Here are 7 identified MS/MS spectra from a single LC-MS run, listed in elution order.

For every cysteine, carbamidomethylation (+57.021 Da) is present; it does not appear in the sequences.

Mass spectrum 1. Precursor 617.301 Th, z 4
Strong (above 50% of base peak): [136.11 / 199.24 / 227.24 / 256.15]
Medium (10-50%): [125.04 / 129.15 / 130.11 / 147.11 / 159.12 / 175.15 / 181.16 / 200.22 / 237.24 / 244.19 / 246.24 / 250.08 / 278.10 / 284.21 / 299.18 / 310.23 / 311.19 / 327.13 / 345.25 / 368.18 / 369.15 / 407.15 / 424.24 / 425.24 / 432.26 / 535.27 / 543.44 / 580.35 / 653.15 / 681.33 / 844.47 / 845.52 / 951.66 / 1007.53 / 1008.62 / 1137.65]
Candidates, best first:
1) HVMIPGMIDEDDDRPIEMKPK, highly likely
Assignments: 147.11 = y1; 244.19 = y2; 237.24 = b2; 368.18 = b3; 129.15 = y1-H2O

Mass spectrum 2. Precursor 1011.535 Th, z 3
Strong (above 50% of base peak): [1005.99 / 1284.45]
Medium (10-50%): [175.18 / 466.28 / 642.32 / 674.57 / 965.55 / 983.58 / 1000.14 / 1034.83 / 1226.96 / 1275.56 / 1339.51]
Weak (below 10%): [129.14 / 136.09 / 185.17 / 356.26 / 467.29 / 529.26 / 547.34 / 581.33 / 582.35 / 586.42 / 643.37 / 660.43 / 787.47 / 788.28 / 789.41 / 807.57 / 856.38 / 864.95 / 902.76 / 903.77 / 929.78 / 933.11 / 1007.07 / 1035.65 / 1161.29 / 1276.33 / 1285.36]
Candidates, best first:
1) QARPENIIVGIRPEHIEDSALLDGYAR, highly likely
Assignments: 175.18 = y1; 466.28 = y4; 581.33 = y5; 807.57 = y7; 965.55 = y9; 1339.51 = y24(2+); 356.26 = b3; 674.57 = b12(2+); 787.47 = b14(2+); 1034.83 = b18(2+); 1226.96 = b22(2+); 1284.45 = b23(2+); 903.77 = b16-H2O(2+); 1161.29 = b21-H2O(2+); 1275.56 = b23-H2O(2+) or b23-NH3(2+); 136.09 = imm. Y; 467.29 = y4 M+1

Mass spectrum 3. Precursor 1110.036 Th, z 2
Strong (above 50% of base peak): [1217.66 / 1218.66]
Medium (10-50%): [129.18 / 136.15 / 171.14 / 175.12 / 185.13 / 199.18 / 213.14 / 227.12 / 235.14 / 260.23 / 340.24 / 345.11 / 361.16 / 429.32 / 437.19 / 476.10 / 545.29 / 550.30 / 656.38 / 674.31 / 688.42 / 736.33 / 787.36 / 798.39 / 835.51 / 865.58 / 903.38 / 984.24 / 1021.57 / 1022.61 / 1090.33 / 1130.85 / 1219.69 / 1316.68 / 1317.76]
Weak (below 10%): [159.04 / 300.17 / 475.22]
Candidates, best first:
1) VVDDNMNDVPVGEVGEIVYR, almost certain
Assignments: 175.12 = y1; 437.19 = y3; 550.30 = y4; 736.33 = y6; 835.51 = y7; 1021.57 = y9; 1217.66 = y11; 1316.68 = y12; 199.18 = b2; 429.32 = b4; 674.31 = b6; 903.38 = b8; 656.38 = b6-H2O; 171.14 = a2; 136.15 = imm. Y; 1218.66 = y11 M+1; 1317.76 = y12 M+1

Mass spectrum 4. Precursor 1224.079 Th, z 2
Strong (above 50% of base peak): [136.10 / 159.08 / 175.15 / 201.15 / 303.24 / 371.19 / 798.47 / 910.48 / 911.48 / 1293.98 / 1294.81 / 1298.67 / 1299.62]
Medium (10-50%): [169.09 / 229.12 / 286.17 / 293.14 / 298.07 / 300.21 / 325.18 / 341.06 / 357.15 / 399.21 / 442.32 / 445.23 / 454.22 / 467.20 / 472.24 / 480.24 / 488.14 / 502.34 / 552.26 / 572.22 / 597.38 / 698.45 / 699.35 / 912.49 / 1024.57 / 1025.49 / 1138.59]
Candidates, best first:
1) SSEYEVWQTSLLNPDFAAYAR, highly likely
Assignments: 480.24 = y4; 698.45 = y6; 910.48 = y8; 1024.57 = y9; 467.20 = b4; 286.17 = b3-H2O; 175.15 = y1 or b2; 136.10 = imm. Y; 159.08 = imm. W

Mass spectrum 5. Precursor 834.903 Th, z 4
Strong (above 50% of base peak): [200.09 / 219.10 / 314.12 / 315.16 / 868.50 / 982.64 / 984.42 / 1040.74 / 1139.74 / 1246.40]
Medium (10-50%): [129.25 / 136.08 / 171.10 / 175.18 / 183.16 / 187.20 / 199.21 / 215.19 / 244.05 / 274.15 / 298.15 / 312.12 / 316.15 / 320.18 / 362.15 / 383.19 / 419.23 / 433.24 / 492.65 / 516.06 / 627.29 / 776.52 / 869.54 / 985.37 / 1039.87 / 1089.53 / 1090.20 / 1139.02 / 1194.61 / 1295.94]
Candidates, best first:
1) AQDLTAFVDVVVDGFAHPDAQGVPSHEDFPR, highly likely
Assignments: 175.18 = y1; 419.23 = y3; 984.42 = y8; 776.52 = y14(2+); 982.64 = y18(2+); 1039.87 = y19(2+); 1139.02 = y21(2+); 1246.40 = y23(2+); 1295.94 = y24(2+); 200.09 = b2; 315.16 = b3; 183.16 = b2-NH3; 1089.53 = y20(2+) or y30(3+); 985.37 = y8 M+1

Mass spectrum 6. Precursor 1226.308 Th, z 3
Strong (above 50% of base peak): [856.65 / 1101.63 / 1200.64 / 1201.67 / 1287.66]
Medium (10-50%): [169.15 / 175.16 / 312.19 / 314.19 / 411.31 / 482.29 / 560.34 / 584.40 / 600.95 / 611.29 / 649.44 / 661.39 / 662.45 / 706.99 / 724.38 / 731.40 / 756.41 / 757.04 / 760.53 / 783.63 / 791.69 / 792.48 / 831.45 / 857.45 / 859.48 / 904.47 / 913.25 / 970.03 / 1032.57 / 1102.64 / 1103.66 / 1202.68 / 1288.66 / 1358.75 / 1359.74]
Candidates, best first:
1) RLNSLFQGGQPVDVAELIAYFASPASNAVTGNTIR, almost certain
Assignments: 175.16 = y1; 560.34 = y5; 661.39 = y6; 760.53 = y7; 831.45 = y8; 1032.57 = y10; 1200.64 = y12; 600.95 = y12(2+); 1287.66 = y13; 1358.75 = y14; 584.40 = b5; 731.40 = b6; 859.48 = b7; 1101.63 = b10; 649.44 = b12(2+); 706.99 = b13(2+); 756.41 = b14(2+); 856.65 = b16(2+); 913.25 = b17(2+); 904.47 = b17-NH3(2+) or b17-H2O(2+); 662.45 = y6 M+1; 1102.64 = b10 M+1; 1201.67 = y12 M+1; 1359.74 = y14 M+1

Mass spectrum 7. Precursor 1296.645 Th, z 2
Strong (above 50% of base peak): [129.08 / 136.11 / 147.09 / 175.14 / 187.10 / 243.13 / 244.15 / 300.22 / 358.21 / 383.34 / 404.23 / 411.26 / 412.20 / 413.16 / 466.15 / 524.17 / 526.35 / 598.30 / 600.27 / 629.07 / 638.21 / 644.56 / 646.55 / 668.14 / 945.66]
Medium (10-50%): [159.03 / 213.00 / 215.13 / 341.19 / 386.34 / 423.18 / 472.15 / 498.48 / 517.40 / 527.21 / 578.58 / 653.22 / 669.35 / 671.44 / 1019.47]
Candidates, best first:
1) LELGIGAGWNEEESGAYGIELGSIK, highly likely
Assignments: 147.09 = y1; 404.23 = y4; 517.40 = y5; 243.13 = b2; 413.16 = b4; 526.35 = b5; 129.08 = y1-H2O; 215.13 = a2; 136.11 = imm. Y; 159.03 = imm. W

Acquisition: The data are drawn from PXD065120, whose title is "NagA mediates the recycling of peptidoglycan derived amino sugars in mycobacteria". The sample originates from Mycolicibacterium smegmatis. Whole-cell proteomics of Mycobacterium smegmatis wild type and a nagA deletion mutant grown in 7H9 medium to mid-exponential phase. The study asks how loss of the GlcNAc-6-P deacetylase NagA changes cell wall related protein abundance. Experimental condition: material: whole cells; medium: Middlebrook 7H9; time: mid-exponential phase (OD600 0.8); genotype: wild type. The proteins underwent trypsin digestion. MS used: Orbitrap Fusion. Expect fragment mass errors of up to 0.5 m/z.